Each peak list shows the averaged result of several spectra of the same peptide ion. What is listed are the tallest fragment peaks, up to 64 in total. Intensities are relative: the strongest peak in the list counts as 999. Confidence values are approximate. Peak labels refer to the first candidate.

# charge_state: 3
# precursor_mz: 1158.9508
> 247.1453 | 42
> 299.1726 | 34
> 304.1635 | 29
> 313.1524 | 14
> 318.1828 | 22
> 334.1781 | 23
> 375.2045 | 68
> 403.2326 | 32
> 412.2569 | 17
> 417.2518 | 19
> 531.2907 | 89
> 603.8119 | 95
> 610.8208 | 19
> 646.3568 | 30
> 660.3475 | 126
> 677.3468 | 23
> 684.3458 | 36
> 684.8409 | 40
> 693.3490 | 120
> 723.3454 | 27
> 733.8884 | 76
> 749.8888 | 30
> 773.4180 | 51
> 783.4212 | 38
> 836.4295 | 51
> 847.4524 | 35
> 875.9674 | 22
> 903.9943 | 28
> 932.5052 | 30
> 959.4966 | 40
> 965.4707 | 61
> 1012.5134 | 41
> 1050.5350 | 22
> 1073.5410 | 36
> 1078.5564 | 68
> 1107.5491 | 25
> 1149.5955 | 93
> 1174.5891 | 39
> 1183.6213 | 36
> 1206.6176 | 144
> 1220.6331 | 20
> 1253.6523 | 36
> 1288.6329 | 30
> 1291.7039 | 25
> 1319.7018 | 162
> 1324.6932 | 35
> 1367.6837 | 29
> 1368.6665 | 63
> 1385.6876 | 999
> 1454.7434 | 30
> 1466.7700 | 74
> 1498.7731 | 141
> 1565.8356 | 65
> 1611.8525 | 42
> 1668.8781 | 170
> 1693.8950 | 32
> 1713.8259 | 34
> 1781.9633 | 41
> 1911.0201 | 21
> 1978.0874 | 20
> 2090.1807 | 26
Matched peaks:
247.15 internal FV
299.17 internal QIG
304.16 y2
313.15 internal PNT
318.18 internal GIF
375.20 internal FVQ
403.23 y3
412.26 internal QIGL
417.25 internal GIFV
531.29 y5
603.81 b12 2+
684.35 y12-H2O 2+
684.84 y12-H2O 2+ isotope
693.35 y12 2+
723.35 b7
733.89 b14 2+
749.89 y13 2+
773.42 y7
783.42 b15 2+
836.43 b8
847.45 b16 2+
903.99 b17 2+
932.51 b18 2+
959.50 y8
965.47 b9
1073.54 y9
1078.56 b10
1149.60 b11
1174.59 y10
1206.62 b12
1288.63 y11
1291.70 a13
1319.70 b13
1367.68 y12-H2O
1368.67 y12-NH3
1385.69 y12
1466.77 b14
1498.77 y13
1565.84 b15
1611.85 y14
1668.88 y15
1693.90 b16
1781.96 y16
2090.18 b20
Proposed sequence: VSGDIHNIELAGIFVQIGLLPNTNWLEGAVER
Certainty: 0.99
Calculated mass: 3473.8307 Da; Cleavages seen: 22 of 31; Protein match: Alkyl hydroperoxide reductase subunit F (ahpF, P35340); Protein's organism: Escherichia coli

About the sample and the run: Sample source (organism): Escherichia coli. Fragmentation: HCD.